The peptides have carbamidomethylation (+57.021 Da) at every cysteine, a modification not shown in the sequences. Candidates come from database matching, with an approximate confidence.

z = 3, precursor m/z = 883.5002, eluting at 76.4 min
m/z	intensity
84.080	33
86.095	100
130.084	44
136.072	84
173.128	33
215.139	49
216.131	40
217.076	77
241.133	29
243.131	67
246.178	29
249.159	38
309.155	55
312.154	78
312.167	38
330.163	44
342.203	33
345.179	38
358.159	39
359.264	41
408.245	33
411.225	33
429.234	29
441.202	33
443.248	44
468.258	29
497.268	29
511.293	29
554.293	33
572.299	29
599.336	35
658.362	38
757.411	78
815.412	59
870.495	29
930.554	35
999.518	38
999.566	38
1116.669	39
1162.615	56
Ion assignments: 246.178 y2 +VK; 359.264 y3 +L; 930.554 y8; 1116.669 y10 +SV; 757.411 b7; 870.495 b8 +L; 999.518 b9 +E; 1162.615 b10 +Y; 130.084 y1-NH3; 511.293 b5-H2O; 342.203 internal EVL; 345.179 internal SKE; 358.159 internal EEV; 429.234 internal SVLE; 443.248 internal LELS; 84.080 immonium K-NH3; 86.095 immonium L/I
Proposed peptide: AISKEEVLEYIGSLSVLELSELVK
Conf.: 90%
Lower-ranked matches: -
Elemental formula: C120H202N26O40
Precursor error: +8.2 ppm
Intensity explained: 42%
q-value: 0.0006
Species: Helicobacter pylori
Neutral mass: 2647.479 Da
Residues whose order the peaks leave open: A1-V7, I11-L14, S15-V16, L17-E21, V23-K24

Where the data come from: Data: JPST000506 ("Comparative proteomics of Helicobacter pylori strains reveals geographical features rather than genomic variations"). The sample: organism: Helicobacter pylori. Cleavage enzyme: trypsin.